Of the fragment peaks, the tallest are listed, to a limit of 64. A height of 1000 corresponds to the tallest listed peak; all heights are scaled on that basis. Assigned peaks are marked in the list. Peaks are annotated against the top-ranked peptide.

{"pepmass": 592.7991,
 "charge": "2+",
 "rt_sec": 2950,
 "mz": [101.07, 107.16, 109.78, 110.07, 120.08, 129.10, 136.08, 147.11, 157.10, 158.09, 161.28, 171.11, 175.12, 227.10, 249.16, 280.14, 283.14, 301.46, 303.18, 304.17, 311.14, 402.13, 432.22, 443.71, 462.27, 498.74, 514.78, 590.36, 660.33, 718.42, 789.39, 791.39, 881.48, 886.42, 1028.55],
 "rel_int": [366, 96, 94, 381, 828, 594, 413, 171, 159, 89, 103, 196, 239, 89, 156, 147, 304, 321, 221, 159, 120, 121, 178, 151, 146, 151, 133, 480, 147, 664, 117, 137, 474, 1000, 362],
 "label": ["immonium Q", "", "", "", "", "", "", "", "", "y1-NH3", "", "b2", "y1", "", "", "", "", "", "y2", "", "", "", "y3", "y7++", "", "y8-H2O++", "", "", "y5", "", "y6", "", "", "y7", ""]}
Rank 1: VAQPELDEQR
Confidence: firm
PTMs: none | Theoretical neutral mass: 1183.5833 Da | Matched intensity: 30% | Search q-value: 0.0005 | Measured neutral mass: 1183.584 Da | Order not fixed by the main ion series: V1-A2, L6-D7

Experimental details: Origin (species): Sus scrofa domesticus. The digesting enzyme was trypsin. Fragment spectra were generated by HCD and measured on Q Exactive HF.